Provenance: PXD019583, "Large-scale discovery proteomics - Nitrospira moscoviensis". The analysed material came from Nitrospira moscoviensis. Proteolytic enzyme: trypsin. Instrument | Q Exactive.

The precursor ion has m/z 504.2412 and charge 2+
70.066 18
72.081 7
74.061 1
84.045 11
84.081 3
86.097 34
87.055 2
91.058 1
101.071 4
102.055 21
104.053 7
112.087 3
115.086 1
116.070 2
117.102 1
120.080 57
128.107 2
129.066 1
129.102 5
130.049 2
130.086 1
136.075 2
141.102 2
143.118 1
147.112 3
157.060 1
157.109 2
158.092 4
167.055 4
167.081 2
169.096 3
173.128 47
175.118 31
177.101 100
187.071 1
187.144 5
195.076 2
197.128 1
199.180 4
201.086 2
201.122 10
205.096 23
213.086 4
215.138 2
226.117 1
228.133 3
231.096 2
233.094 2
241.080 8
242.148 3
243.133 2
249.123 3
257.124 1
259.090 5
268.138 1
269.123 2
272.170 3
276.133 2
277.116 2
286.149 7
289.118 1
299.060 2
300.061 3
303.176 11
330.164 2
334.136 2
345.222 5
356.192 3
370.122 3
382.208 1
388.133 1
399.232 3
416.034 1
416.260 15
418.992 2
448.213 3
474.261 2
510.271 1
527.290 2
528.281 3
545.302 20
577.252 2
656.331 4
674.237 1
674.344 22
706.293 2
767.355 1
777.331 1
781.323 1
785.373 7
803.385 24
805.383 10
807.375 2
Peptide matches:
  GFEEELQR | firm
Modified residues: none
Chemical formula: C43H66N12O16
Error: -4.1 ppm
Matched intensity: 67%
Protein: HTH cro/C1-type domain-containing protein (NITMOv2_1377, A0A0K2GAA3)
Protein positions: 25-32
Precursor neutral mass: 1006.468 Da
Identified fragments: {"imm E-H2O": 84.045, "imm L/I": 86.097, "imm Q": 101.071, "imm E": 102.055, "imm R-NH3": 112.087, "imm F": 120.080, "y_1-H2O": 157.109, "y_1-NH3": 158.092, "y_1": 175.118, "a_2": 177.101, "b_2": 205.096, "internal EL-CO": 215.138, "internal EE-CO": 231.096, "internal EE-H2O": 241.080, "internal LQ": 242.148, "internal EL": 243.133, "internal FE-CO": 249.123, "internal EE": 259.090, "internal FE": 277.116, "y_2-NH3": 286.149, "y_2": 303.176, "b_3": 334.136, "internal EEE-H2O": 370.122, "internal EEE": 388.133, "y_3-NH3": 399.232, "y_3": 416.260, "y_4-H2O": 527.290, "y_4": 545.302, "y_5-H2O": 656.331, "y_5": 674.344, "y_6-H2O": 785.373, "y_6": 803.385}
Probably mixed in: VQQFMPAEEGSER, 3+, precursor 503.23. Ions: b_2 228.133, b_3 356.192, y_4 448.213, y_5 577.252, y_6 706.293, y_7 777.331